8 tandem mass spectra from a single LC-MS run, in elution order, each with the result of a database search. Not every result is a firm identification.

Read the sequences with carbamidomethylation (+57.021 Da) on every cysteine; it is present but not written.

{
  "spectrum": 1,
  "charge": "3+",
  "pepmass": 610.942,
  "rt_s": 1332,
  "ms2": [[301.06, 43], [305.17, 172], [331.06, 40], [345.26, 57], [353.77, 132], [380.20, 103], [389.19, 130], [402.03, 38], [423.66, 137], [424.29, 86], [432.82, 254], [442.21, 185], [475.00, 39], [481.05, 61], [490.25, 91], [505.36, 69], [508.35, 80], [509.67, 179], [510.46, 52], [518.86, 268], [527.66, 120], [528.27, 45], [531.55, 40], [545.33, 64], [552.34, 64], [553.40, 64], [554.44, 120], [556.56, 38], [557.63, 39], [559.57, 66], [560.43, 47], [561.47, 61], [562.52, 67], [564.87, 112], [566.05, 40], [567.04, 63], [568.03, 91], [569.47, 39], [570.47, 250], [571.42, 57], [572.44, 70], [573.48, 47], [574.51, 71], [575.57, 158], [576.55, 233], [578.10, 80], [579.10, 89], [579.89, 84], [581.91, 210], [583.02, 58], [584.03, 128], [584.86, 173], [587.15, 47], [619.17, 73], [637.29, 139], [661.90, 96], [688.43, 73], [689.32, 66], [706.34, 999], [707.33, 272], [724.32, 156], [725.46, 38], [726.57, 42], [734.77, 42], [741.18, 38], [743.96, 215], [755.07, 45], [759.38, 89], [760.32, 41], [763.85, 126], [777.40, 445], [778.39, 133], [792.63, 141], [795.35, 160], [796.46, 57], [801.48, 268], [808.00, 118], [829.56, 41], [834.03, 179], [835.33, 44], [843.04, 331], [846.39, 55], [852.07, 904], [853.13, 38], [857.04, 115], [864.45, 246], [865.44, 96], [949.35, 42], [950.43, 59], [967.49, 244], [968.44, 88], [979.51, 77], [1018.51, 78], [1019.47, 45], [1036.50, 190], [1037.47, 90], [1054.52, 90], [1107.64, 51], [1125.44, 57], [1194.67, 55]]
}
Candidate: KTDYESAGN[Deamidated]SATYHGTK
Confidence in the match: fairly confident
Alternative assignments: none
Theoretical neutral mass: 1829.8068 Da
Ion assignments: [(305.17, "y(3)"), (345.26, "b(3)"), (353.77, "y(6)(2+) or b(6)-18(2+)"), (389.19, "y(7)(2+) or b(7)-18(2+)"), (432.82, "y(8)(2+)"), (442.21, "y(4)"), (490.25, "y(9)(2+) or b(4)-18"), (508.35, "b(4)"), (518.86, "y(10)(2+) or b(10)-18(2+)"), (527.66, "b(10)(2+)"), (554.44, "y(11)(2+) or b(11)-18(2+)"), (637.29, "b(5)"), (706.34, "y(6)"), (724.32, "b(6)"), (725.46, "b(6) isotope"), (743.96, "y(14)(2+)"), (759.38, "y(7)-18"), (763.85, "b(14)(2+)"), (777.40, "y(7)"), (778.39, "y(7) isotope"), (792.63, "b(15)(2+) or y(15)-18(2+)"), (795.35, "b(7)"), (796.46, "b(7) isotope"), (801.48, "y(15)(2+)"), (834.03, "b(16)-18(2+)"), (843.04, "b(16)(2+)"), (852.07, "y(16)(2+)"), (864.45, "y(8)"), (865.44, "y(8) isotope"), (949.35, "b(9)-18"), (967.49, "b(9)"), (968.44, "b(9) isotope"), (979.51, "y(9)"), (1018.51, "y(10)-18"), (1036.50, "y(10)"), (1037.47, "y(10) isotope"), (1054.52, "b(10)"), (1125.44, "b(11)"), (1194.67, "y(12)")]

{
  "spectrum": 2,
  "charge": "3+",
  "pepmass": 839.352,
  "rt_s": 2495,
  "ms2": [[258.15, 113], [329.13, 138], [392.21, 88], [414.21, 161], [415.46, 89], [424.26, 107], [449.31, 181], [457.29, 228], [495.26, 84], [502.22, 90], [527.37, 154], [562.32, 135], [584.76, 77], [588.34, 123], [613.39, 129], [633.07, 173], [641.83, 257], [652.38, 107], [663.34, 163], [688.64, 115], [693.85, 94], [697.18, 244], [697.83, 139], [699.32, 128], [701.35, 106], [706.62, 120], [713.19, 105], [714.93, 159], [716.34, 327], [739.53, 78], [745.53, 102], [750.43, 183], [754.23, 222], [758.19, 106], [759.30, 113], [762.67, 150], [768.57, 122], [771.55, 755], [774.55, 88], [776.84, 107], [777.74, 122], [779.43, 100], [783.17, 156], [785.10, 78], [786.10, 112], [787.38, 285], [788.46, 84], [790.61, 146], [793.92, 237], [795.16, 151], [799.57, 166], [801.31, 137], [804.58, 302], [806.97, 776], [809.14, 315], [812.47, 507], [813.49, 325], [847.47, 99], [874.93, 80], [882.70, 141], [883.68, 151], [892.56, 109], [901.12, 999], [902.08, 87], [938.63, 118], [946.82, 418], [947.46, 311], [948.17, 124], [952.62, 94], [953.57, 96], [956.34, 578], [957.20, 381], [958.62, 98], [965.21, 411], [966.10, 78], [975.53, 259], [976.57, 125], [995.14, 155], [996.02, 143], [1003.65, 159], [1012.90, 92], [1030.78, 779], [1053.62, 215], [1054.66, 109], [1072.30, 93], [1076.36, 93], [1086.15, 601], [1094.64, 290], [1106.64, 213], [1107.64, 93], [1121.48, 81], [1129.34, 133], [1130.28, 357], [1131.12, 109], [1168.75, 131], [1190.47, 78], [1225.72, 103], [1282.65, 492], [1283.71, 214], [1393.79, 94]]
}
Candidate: no peptide assigned

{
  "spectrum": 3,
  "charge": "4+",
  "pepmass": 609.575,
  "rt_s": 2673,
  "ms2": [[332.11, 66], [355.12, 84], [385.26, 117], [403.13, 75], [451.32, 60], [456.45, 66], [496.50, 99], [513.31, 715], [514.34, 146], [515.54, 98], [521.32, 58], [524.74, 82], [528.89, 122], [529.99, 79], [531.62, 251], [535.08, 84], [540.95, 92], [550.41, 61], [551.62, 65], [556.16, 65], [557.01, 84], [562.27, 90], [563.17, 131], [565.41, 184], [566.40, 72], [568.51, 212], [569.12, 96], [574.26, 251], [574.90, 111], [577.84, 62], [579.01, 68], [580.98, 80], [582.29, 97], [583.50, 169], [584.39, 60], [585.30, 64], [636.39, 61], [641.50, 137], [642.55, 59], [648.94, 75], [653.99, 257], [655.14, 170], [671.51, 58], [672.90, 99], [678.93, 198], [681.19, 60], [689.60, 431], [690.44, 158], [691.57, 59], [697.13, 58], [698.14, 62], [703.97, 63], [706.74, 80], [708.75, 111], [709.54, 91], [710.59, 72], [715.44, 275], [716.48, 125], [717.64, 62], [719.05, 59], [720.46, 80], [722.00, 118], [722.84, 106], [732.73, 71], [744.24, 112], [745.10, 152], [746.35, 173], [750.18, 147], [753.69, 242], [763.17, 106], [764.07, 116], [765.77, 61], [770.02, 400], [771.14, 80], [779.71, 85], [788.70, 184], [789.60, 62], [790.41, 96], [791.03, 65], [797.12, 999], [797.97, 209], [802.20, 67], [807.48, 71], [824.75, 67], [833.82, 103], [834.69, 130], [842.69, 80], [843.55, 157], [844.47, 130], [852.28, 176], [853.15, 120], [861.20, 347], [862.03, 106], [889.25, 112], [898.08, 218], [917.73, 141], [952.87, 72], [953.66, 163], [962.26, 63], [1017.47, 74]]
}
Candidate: KAAMEALQSQALHAT[Formyl]SQQPLRK
Confidence in the match: tentative
Alternative assignments: KAAMEALQSQALHATS[Formyl]QQPLRK [doubtful]
Protein: Septin-8 (Septin8, B0BNF1); Species: Rattus norvegicus
Ion assignments (first sequence): [(385.26, "b(4)-17 or y(6)(2+)"), (513.31, "y(4)"), (514.34, "y(4) isotope"), (565.41, "b(11)(2+)"), (585.30, "b(6)-17"), (641.50, "y(5)"), (642.55, "y(5) isotope"), (653.99, "y(11)(2+)"), (689.60, "y(12)(2+)"), (715.44, "b(7)"), (716.48, "b(7) isotope"), (753.69, "y(13)(2+)"), (770.02, "y(21)(3+)"), (790.41, "b(15)(2+)"), (797.12, "y(14)(2+)"), (843.55, "b(8)"), (861.20, "y(15)(2+)"), (898.08, "b(17)(2+)"), (917.73, "y(16)(2+)"), (962.26, "b(18)(2+)")]

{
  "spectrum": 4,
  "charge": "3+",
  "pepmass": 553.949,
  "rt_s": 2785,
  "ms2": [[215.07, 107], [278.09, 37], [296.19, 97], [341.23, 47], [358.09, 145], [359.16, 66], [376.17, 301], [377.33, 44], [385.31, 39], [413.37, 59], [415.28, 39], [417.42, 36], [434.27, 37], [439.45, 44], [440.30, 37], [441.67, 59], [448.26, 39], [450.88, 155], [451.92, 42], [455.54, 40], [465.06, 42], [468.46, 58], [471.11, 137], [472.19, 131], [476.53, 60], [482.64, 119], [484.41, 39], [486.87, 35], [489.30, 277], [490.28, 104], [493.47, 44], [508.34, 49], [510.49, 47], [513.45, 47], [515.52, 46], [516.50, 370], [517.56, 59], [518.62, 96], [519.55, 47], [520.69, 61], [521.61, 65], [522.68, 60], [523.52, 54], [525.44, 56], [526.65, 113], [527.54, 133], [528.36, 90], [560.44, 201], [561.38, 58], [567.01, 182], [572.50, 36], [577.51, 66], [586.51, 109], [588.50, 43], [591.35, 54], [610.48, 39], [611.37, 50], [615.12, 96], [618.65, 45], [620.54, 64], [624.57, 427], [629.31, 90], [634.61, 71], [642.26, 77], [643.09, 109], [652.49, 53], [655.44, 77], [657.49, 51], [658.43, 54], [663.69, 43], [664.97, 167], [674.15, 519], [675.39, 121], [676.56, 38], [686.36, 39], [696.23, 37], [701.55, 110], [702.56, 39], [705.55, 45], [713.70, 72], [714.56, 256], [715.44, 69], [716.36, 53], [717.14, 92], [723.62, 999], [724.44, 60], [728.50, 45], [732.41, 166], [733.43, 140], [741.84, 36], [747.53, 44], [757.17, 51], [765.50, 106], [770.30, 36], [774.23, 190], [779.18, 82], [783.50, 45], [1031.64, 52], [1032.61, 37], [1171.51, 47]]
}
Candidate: no peptide assigned

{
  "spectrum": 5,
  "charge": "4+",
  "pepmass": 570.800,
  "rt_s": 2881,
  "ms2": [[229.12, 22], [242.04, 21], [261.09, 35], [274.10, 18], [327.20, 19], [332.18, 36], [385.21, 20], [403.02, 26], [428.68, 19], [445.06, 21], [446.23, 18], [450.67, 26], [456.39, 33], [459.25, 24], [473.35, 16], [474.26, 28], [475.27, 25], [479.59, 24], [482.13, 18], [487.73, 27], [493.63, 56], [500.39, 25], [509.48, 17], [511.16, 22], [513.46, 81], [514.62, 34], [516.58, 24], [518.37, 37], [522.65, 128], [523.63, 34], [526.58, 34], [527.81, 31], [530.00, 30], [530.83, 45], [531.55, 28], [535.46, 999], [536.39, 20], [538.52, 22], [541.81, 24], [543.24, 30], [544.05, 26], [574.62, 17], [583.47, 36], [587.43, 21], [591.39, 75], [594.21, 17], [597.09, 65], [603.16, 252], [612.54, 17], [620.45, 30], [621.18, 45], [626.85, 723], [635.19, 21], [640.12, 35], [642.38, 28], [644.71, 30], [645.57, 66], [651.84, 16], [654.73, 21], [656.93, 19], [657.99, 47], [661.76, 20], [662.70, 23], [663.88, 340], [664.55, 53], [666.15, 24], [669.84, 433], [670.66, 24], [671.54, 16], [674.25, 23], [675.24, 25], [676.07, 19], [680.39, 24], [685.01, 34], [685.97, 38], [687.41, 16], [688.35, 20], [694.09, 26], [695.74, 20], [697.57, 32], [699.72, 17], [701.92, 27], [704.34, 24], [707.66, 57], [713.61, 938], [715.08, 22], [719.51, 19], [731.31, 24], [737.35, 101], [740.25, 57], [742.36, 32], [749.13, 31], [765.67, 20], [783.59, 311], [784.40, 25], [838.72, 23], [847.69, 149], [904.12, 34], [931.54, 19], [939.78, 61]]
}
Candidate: AAMEALQSQ[Deamidated]ALHATSQQPLRK
Confidence in the match: fairly confident
Alternative assignments: none
Theoretical neutral mass: 2279.1692 Da; Protein: Septin-8 (Septin8, B0BNF1); Species: Rattus norvegicus
Ion assignments: [(474.26, "b(5)"), (513.46, "y(4)"), (514.62, "y(4) isotope"), (522.65, "y(14)(3+)"), (587.43, "b(6)"), (603.16, "y(16)(3+)"), (626.85, "b(12)(2+) or y(17)(3+)"), (669.84, "y(18)(3+)"), (737.35, "y(20)(3+)"), (783.59, "y(14)(2+)"), (847.69, "y(15)(2+)")]

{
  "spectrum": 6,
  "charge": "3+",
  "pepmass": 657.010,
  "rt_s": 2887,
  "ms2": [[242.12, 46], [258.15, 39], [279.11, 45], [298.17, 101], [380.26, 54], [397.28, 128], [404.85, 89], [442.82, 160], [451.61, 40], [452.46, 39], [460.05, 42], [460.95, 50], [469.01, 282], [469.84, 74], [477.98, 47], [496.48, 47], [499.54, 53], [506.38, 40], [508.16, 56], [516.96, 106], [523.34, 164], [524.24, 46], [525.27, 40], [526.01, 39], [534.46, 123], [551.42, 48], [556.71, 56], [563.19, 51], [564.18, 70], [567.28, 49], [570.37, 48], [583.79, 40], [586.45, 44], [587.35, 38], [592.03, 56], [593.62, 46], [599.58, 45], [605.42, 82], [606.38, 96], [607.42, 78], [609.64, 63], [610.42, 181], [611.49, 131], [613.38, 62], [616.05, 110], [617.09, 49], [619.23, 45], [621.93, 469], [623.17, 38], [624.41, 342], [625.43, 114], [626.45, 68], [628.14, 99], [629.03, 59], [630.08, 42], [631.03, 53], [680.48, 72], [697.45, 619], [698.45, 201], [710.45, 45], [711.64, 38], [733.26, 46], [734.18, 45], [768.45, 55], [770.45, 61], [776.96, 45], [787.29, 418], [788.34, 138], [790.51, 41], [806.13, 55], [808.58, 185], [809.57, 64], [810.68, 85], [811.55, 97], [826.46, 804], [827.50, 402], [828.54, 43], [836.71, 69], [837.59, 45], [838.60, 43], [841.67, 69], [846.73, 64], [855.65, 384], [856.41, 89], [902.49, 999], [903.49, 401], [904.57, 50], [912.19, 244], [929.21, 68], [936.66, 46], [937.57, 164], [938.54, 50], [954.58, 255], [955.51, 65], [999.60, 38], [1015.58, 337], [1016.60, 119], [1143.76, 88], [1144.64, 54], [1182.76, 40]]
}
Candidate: [Formyl]-LRPQTYDLQESNVHLK
Confidence in the match: fairly confident
Alternative assignments: none
Theoretical neutral mass: 1968.0065 Da; Protein: Septin-8 (Septin8, B0BNF1); Species: Rattus norvegicus
Ion assignments: [(298.17, "b(2)"), (380.26, "y(3)-17"), (397.28, "y(3)"), (469.01, "y(8)-18(2+)"), (523.34, "b(4)"), (524.24, "b(4) isotope"), (534.46, "y(9)(2+)"), (592.03, "y(10)(2+)"), (606.38, "b(5)-18"), (610.42, "y(5)"), (624.41, "b(5)"), (625.43, "b(5) isotope"), (697.45, "y(6)"), (698.45, "y(6) isotope"), (770.45, "b(6)-17"), (826.46, "y(7)"), (827.50, "y(7) isotope"), (855.65, "b(14)(2+)"), (902.49, "b(7)"), (903.49, "b(7) isotope"), (912.19, "b(15)(2+)"), (937.57, "y(8)-17"), (938.54, "y(8)-17 isotope"), (954.58, "y(8)"), (955.51, "y(8) isotope"), (1015.58, "b(8)"), (1016.60, "b(8) isotope"), (1143.76, "b(9)"), (1144.64, "b(9) isotope")]

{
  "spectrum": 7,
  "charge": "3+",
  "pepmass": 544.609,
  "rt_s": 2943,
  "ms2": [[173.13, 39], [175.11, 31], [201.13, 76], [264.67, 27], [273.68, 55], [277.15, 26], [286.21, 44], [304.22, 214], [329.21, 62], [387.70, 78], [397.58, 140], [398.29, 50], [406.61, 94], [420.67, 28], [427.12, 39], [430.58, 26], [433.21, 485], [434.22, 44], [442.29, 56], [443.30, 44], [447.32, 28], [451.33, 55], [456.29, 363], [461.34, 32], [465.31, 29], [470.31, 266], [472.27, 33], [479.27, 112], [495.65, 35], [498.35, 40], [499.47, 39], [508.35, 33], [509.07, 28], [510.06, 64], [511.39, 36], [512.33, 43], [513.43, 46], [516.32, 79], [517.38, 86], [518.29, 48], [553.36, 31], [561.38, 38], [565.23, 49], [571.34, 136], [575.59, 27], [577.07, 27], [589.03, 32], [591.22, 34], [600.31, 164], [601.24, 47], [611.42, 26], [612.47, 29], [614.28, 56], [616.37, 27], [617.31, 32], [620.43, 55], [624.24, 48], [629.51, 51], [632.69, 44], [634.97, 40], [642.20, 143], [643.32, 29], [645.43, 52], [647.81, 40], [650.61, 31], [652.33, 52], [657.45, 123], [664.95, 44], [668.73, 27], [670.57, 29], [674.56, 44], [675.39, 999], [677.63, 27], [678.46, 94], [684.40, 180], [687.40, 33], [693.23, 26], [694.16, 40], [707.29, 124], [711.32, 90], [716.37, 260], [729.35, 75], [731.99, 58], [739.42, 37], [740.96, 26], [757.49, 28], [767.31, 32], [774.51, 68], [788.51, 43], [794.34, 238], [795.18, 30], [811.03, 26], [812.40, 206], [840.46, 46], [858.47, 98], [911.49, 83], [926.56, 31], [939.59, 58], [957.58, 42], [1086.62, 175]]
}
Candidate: TVQIEAS[Formyl]TVEIEER
Confidence in the match: tentative
Alternative assignments: TVQIEAST[Formyl]VEIEER [doubtful]
Ion assignments (first sequence): [(173.13, "a(2)"), (175.11, "y(1)"), (201.13, "b(2)"), (304.22, "y(2)"), (329.21, "b(3)"), (433.21, "y(3)"), (434.22, "y(3) isotope"), (442.29, "b(4)"), (470.31, "b(9)-18(2+)"), (479.27, "b(9)(2+)"), (553.36, "b(5)-18"), (571.34, "b(5)"), (600.31, "b(11)(2+)"), (652.33, "y(11)(2+)"), (657.45, "y(5)-18"), (675.39, "y(5)"), (707.29, "y(12)-18(2+)"), (716.37, "y(12)(2+)"), (774.51, "y(6)"), (858.47, "b(8)"), (957.58, "b(9)"), (1086.62, "b(10)")]

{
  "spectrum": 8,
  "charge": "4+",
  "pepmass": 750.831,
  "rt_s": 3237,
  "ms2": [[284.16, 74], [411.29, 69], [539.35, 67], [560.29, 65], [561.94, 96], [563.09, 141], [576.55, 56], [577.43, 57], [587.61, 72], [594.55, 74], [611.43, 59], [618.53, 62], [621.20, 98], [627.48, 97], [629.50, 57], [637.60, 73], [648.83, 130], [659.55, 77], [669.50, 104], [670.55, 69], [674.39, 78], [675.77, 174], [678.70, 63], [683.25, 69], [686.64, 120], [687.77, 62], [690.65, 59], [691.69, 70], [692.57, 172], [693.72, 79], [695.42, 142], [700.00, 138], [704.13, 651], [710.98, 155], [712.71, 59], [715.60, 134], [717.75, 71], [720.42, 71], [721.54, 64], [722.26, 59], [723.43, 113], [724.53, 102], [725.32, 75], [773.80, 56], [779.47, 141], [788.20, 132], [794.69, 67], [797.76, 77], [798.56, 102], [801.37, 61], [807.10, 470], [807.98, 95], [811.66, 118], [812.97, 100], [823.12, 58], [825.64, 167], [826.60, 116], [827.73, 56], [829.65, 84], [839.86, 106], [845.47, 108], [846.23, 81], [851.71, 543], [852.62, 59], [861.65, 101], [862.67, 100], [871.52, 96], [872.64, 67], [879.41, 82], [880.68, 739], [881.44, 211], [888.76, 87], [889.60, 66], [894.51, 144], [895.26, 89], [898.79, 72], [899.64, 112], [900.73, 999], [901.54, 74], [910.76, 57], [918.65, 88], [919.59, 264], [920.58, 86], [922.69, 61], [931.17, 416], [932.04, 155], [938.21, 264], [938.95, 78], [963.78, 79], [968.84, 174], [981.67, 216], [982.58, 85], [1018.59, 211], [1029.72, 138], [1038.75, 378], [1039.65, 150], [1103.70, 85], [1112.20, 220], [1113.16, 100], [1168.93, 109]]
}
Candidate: STLM[Oxidation]NTLFN[Deamidated]TTFETEEASHHEECVR
Confidence in the match: leaning
Alternative assignments: STLM[Oxidation]N[Deamidated]TLFNTTFETEEASHHEECVR [doubtful]
Protein: Septin (Septin8, A0A0G2K7G7); Species: Rattus norvegicus
Ion assignments (first sequence): [(284.16, "b(3)-18"), (621.20, "y(15)(3+) or b(11)(2+)"), (627.48, "y(10)(2+)"), (674.39, "y(5)-18"), (807.10, "y(13)(2+)"), (851.71, "y(21)(3+)"), (880.68, "y(14)(2+)"), (900.73, "y(22)(3+)"), (931.17, "y(15)(2+)"), (938.95, "b(16)(2+)"), (981.67, "y(16)(2+)"), (1038.75, "y(17)(2+)"), (1168.93, "y(19)(2+)")]

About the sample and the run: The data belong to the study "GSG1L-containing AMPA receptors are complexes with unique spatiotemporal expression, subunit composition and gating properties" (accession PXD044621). The sample is from Rattus norvegicus. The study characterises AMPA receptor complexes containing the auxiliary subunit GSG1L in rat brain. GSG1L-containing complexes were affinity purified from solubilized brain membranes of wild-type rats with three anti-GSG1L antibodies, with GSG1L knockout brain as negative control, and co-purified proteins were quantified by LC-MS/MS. Recorded for this sample: material: brain membranes; extract: affinity purified protein complexes, in-gel tryptic digest. Protein cleavage by trypsin. The mass spectrometer was LTQ Orbitrap Elite. Low-resolution MS/MS; allow 0.5 m/z on fragment masses.